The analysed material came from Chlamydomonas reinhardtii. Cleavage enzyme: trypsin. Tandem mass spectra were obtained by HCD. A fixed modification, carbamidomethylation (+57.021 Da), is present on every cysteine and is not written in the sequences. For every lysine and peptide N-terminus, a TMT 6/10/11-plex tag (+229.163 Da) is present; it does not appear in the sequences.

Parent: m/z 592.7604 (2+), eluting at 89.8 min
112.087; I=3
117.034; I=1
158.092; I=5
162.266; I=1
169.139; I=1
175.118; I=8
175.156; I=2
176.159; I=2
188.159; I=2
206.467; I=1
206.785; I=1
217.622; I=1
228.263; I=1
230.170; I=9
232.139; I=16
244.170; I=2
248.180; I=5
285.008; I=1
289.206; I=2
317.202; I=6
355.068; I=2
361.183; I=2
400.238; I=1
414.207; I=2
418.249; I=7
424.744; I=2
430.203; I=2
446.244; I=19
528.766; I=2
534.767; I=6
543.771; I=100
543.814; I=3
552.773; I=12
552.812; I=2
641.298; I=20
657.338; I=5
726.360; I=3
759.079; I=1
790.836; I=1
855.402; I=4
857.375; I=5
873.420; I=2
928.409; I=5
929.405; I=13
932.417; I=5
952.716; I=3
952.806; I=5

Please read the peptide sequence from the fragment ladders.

The precursor m/z of 592.7604 at charge 2+ translates to a neutral mass of 1183.506 Da.

The y series is read from the C-terminus and starts from water plus a proton (19.018):
y1 175.118: +156.100 = R
y2 232.139: +57.021 = G
y3 361.183: +129.044 = E
Step from the last y ion to MH+: 823.33 = an unread stretch

The b series goes from the N-terminus, and its starting value is a proton (1.007):
b1 317.202: +316.195 = S with the terminal +229.16
b2 446.244: +129.042 = E
b4 657.338: +211.094 = possibly N + P

Across the two ladders, b 657.338 to the complement of y 361.183: 167.00 = S(+79.97)

Putting the steps together: SE[gap 211.094]S[Phospho]EGR. This is not a full sequence.

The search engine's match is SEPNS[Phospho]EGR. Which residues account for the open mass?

The gap of 211.094 is PN, calculated 211.096.
Its calculated mass is 1183.507 Da, and the precursor gives 1183.506.

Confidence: confident, 99%
Fragment matches: 175.118 y1 | 232.139 y2 | 361.183 y3 | 317.202 b1 | 446.244 b2 | 657.338 b4 | 158.092 y1-NH3 | 430.203 y4-H3PO4 | 641.298 y6-H3PO4 | 726.360 b5-H3PO4 | 855.402 b6-H3PO4 | 289.206 a1 | 418.249 a2 | 543.771 p-H3PO4++ | 112.087 immonium R-NH3 | 230.170 tag ion